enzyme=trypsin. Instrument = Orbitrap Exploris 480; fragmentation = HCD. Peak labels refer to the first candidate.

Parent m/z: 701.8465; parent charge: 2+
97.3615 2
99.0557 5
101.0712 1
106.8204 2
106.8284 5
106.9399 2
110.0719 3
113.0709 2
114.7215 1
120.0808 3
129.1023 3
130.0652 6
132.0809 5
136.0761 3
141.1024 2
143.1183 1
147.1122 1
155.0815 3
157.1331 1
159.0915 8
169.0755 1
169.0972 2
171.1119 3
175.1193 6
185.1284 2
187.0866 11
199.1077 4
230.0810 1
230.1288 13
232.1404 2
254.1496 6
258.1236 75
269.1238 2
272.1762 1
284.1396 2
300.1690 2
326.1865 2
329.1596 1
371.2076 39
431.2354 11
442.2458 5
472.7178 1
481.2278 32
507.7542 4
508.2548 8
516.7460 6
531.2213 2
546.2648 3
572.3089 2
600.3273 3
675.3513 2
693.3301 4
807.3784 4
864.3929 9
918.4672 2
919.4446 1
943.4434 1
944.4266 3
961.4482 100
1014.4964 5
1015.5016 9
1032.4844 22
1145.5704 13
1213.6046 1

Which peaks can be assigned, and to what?
ion	m/z
imm(Q)	101.0712
imm(F)	120.0808
int AP-CO	141.1024
int PG	155.0815
int LA-CO	157.1331
imm(W)	159.0915
int AP	169.0972
y1	175.1193
int LA	185.1284
a2	230.1288
y2	232.1404
b2	258.1236
int PGN	269.1238
int WL-CO	272.1762
int WL	300.1690
b3	371.2076
y4	431.2354
b4	442.2458
y9-NH3^2	472.7178
y9^2	481.2278
y10^2	516.7460
int PGNFD	531.2213
y5	546.2648
y6	693.3301
y7	807.3784
y8	864.3929
y9-H2O	943.4434
y9-NH3	944.4266
y9	961.4482
y10	1032.4844
y11	1145.5704

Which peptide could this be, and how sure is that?
AWLAPGNFDAQGR (confident)